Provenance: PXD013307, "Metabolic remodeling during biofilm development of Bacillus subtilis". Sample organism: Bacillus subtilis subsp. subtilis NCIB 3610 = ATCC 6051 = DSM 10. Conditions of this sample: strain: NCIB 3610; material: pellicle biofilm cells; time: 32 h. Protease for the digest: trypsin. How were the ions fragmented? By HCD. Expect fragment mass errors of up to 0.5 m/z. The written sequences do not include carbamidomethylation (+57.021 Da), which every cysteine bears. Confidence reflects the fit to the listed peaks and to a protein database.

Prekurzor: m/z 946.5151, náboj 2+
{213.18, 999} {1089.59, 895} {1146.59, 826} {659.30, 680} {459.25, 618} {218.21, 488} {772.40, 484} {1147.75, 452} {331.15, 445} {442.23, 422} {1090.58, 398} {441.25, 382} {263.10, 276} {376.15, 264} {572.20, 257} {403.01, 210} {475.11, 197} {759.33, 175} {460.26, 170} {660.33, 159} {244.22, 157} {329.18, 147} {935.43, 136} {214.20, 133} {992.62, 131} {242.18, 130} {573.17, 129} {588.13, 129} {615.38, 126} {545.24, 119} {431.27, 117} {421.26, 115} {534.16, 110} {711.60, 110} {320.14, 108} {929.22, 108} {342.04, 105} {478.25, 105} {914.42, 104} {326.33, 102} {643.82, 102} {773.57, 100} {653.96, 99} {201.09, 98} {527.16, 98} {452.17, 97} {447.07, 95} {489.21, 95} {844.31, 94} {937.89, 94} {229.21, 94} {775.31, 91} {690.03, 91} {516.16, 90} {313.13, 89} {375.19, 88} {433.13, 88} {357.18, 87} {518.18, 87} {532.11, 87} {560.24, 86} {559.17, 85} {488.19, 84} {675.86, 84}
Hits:
1) VIIDM[Oxidation]GTGPGYLSIQLAK [0.99]
Modified residues: oxidation on M5; Molecular formula: C85H142N20O26S; Share of listed intensity explained: 66%; Backbone bonds with an ion: 14 of 17; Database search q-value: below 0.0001; From protein: Uncharacterized protein YxbB (yxbB, P46326); Observed mass: 1891.016 Da; Order not fixed by the main ion series: V1-I2, G6-T7, A17-K18
What each peak is: y2-NH3 (201.09) | b2 (213.18) | y2 (218.21) | y3-H2O (313.13) | b3 (326.33) | y3 (331.15) | b4 (441.25) | y4-NH3 (442.23) | y4 (459.25) | y4 M+1 (460.26) | y10^2 (545.24) | a5 (560.24) | y5 (572.20) | y5 M+1 (573.17) | b5 (588.13) | y6 (659.30) | y6 M+1 (660.33) | y7 (772.40) | y7 M+1 (773.57) | a8 (775.31) | y8 (935.43) | y9 (992.62) | y10 (1089.59) | y10 M+1 (1090.58) | y11 (1146.59) | y11 M+1 (1147.75)